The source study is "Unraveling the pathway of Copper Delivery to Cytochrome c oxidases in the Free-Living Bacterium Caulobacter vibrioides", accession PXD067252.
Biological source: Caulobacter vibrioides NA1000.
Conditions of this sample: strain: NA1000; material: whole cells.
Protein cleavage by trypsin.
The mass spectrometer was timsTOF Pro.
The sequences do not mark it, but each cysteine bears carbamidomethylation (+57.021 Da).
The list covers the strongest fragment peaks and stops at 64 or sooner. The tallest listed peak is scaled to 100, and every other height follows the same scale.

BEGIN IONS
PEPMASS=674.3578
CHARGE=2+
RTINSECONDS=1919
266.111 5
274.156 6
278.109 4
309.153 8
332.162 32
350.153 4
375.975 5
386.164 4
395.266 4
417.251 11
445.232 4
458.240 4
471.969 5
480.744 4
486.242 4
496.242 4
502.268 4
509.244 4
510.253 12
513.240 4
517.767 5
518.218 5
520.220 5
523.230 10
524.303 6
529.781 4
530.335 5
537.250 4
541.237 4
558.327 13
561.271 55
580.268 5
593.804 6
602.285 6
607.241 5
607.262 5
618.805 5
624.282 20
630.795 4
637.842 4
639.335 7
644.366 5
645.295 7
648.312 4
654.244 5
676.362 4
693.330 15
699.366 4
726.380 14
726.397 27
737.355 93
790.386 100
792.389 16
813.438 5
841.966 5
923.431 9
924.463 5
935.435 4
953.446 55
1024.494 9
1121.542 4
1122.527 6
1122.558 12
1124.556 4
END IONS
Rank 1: LLPAYPGVSM[Oxidation]QR
Conf.: secure
Mods: oxidation on M10
Chemical formula: C60H98N16O17S
Calculated mass: 1346.7017 Da
Mass error: -0.5 ppm
Bonds covered: 6 of 11
Source protein: Phosphoglycerate kinase (pgk, B8H4J9)
Neutral mass: 1346.701 Da
Order not fixed by the main ion series: G7-V8, S9-R12
What each peak is:
  332.162 PAY internal
  395.266 b_4
  520.220 y_4-NH3
  530.335 a_5
  537.250 y_4
  558.327 b_5
  561.271 y_10++
  693.330 y_6
  790.386 y_7
  935.435 y_8-H2O
  953.446 y_8
  1024.494 y_9
  1121.542 y_10